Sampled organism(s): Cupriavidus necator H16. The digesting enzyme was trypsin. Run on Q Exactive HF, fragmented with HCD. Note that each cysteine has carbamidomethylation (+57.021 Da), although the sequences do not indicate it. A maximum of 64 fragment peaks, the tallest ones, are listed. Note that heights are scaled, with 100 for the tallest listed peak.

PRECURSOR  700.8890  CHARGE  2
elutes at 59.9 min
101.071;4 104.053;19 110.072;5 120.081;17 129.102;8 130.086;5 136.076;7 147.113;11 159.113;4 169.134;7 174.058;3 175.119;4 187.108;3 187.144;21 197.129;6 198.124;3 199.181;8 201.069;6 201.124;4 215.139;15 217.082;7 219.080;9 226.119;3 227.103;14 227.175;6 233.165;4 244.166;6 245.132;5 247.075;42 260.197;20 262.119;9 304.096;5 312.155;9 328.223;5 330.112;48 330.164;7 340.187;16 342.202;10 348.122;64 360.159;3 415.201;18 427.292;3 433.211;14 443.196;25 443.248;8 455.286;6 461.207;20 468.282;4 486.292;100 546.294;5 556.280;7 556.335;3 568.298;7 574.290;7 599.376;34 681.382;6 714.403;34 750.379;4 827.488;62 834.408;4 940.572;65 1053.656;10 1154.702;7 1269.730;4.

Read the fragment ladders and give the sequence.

At charge 2+, a precursor m/z of 700.8890 gives a neutral mass of 1399.763 Da.

In the y series, reading runs from the C-terminus and begins at water plus a proton (19.018):
y1 147.113: +128.095 = K
y2 260.197: +113.084 = L/I
y4 486.292: +226.095 = a gap consistent with E + P
y5 599.376: +113.084 = L/I
y6 714.403: +115.027 = D
y7 827.488: +113.085 = L/I
y8 940.572: +113.084 = L/I
y9 1053.656: +113.084 = L/I
y10 1154.702: +101.046 = T
y11 1269.730: +115.028 = D
Last y ion to MH+: 131.04 = M

b series, N-terminal residue first, counted from a proton (1.007):
b2 247.075: +246.068 = a gap consistent with D + M
b3 348.122: +101.047 = T
b4 461.207: +113.085 = L/I
b5 574.290: +113.083 = L/I

So far the sequence reads MDTLLLDL(226.095 Da)LK, with masses in place of the unread parts. L = Leu or Ile.

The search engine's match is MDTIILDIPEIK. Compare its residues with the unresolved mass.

Gap 226.095 -> PE (226.095)
Its calculated mass is 1399.763 Da, and the precursor gives 1399.763.

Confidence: 0.99
Fragment assignments:
y1	147.113
y2	260.197
y4	486.292
y5	599.376
y6	714.403
y7	827.488
y8	940.572
y9	1053.656
y10	1154.702
y11	1269.730
b2	247.075
b3	348.122
b4	461.207
b5	574.290
y1-H2O	129.102
y1-NH3	130.086
y4-H2O	468.282
b3-H2O	330.112
b4-H2O	443.196
b5-H2O	556.280
a2	219.080
a4	433.211
a5	546.294
int TI-CO	187.144
int TI-H2O	197.129
int II-CO	199.181
int TI	215.139
int DT	217.082
int PE	227.103
int II	227.175
int DTI-H2O	312.155
int TII	328.223
int DTI	330.164
int IPE	340.187
int ILD	342.202
int DTII	443.248
int IILD	455.286
immonium M	104.053